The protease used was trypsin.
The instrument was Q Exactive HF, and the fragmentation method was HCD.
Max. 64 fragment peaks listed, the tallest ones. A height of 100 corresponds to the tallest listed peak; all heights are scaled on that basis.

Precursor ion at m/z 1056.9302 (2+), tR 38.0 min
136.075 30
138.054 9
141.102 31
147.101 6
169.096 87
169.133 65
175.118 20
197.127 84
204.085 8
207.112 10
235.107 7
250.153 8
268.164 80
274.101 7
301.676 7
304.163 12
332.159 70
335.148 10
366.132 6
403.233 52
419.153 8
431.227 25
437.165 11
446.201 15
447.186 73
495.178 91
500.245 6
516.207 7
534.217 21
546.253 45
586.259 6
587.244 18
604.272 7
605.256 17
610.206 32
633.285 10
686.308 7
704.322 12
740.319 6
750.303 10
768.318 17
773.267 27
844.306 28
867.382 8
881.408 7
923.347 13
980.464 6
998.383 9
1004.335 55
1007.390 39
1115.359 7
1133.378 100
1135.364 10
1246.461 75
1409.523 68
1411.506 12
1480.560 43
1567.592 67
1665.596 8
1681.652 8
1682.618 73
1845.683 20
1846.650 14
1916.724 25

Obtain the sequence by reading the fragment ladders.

Taking the precursor at m/z 1056.9302 with its charge of 2+, we get a neutral mass of 2111.846 Da.

y series read C-terminus first; origin at water plus a proton (19.018):
y1 175.118: +156.100 = R
y2 335.148: +160.030 = C(+57.02)
y3 495.178: +160.030 = C(+57.02)
y4 610.206: +115.028 = D
y5 773.267: +163.061 = Y
y6 844.306: +71.039 = A
y7 1004.335: +160.029 = C(+57.02)
y8 1133.378: +129.043 = E
y9 1246.461: +113.083 = L/I
y10 1409.523: +163.062 = Y
y11 1480.560: +71.037 = A
y12 1567.592: +87.032 = S
y13 1682.618: +115.026 = perhaps D
y14 1845.683: +163.065 = Y
y15 1916.724: +71.041 = A
Going from the last y ion to the whole peptide (MH+): 196.13 = a mass that would fit P + V

b ions: N-terminus first, starting mass one proton (1.007):
b2 197.127: +196.120 = a mass that would fit P + V
b3 268.164: +71.037 = A
b4 431.227: +163.063 = Y
b5 546.253: +115.026 = perhaps D
b6 633.285: +87.032 = S
b7 704.322: +71.037 = A
b8 867.382: +163.060 = Y
b9 980.464: +113.082 = L/I

Putting the steps together: <gap 196.120>AY<gap 115.026>SAYLEC[Carbamidomethyl]AYDC[Carbamidomethyl]C[Carbamidomethyl]R. This is not a full sequence. L is written for L/I.

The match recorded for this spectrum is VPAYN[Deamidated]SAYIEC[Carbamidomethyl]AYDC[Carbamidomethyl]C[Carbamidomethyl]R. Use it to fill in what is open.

- VP: calculated 196.121, observed 196.120
- N[Deamidated]: calculated 115.027, observed 115.026
Calculated mass 2111.839 Da; observed 2111.846 Da.

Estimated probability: 99%
Peaks accounted for: 175.118 [y1]; 335.148 [y2]; 495.178 [y3]; 610.206 [y4]; 773.267 [y5]; 844.306 [y6]; 1004.335 [y7]; 1133.378 [y8]; 1246.461 [y9]; 1409.523 [y10]; 1480.560 [y11]; 1567.592 [y12]; 1682.618 [y13]; 1845.683 [y14]; 923.347 [y14^2]; 1916.724 [y15]; 1007.390 [y16^2]; 197.127 [b2]; 268.164 [b3]; 431.227 [b4]; 546.253 [b5]; 633.285 [b6]; 704.322 [b7]; 867.382 [b8]; 980.464 [b9]; 1115.359 [y8-18]; 1665.596 [y13-17]; 998.383 [y16-18^2]; 250.153 [b3-18]; 686.308 [b7-18]; 169.133 [a2]; 403.233 [a4]; 141.102 [internal PA-28]; 169.096 [internal PA]; 207.112 [internal AY-28]; 235.107 [internal AY]; 274.101 [internal N[Deamidated]SA]; 332.159 [internal PAY]; 437.165 [internal AYN[Deamidated]S]; 447.186 [internal PAYN[Deamidated]]; 534.217 [internal PAYN[Deamidated]S]; 605.256 [internal PAYN[Deamidated]SA]; 136.075 [imm(Y)]